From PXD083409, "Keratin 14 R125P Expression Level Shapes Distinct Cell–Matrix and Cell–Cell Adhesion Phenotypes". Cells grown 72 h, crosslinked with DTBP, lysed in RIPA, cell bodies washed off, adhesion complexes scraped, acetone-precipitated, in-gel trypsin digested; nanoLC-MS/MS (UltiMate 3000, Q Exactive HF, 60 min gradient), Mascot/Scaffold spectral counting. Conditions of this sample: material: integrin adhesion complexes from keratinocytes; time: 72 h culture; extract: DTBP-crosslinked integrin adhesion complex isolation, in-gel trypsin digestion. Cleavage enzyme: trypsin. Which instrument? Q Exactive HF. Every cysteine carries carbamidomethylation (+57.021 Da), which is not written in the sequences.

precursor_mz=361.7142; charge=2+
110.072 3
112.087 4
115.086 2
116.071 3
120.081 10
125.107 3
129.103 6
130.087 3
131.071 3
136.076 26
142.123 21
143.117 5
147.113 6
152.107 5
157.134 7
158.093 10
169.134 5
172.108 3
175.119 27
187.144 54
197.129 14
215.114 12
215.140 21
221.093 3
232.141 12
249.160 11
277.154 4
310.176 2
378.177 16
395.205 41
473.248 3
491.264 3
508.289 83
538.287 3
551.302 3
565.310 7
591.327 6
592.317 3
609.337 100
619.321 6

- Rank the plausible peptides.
  LGGKGYK
Estimated confidence: 0.90
Alternatives: none

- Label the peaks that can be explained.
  {"y1-H2O": 129.103, "y1-NH3": 130.087, "immonium Y": 136.076, "a2": 143.117, "y1": 147.113, "y2": 310.176, "y6-NH3": 592.317, "y6": 609.337}